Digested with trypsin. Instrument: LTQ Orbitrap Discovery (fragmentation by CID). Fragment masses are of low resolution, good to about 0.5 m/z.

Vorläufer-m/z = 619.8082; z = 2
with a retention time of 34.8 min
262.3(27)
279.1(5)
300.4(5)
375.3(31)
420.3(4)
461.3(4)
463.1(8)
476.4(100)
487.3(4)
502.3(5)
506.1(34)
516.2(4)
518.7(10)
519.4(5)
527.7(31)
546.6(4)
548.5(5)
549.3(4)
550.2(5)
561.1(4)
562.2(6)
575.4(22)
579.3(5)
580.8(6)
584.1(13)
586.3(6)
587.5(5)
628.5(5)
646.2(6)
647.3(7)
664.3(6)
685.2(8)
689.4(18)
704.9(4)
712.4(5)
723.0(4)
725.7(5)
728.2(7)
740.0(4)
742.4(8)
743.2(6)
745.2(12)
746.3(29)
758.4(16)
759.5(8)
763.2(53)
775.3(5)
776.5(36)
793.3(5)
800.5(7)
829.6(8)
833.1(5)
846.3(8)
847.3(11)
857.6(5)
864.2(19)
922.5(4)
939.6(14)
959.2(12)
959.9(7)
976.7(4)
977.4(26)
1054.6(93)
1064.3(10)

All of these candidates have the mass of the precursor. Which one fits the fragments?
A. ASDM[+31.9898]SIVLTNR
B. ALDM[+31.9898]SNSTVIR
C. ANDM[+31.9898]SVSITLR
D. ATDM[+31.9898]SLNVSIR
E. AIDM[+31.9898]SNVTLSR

Choose E, AIDM[+31.9898]SNVTLSR. Compare the matched b and y ions: 2 for A, 12 for B, 5 for C, 5 for D and 18 for E.

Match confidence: 0.90
Explained peaks: y2 262.3, y3 375.3, y4 476.4, y5 575.4, y6 689.4, y7 776.5, y8 939.6, y9 1054.6, y9^2 527.7, b3 300.4, b4 463.1, b5 550.2, b6 664.3, b7 763.2, b8 864.2, b9 977.4, b10 1064.3, y7-18 758.4, y8-17 922.5, b6-18 646.2, b6-17 647.3, b7-18 745.2, b7-17 746.3, b8-18 846.3, b8-17 847.3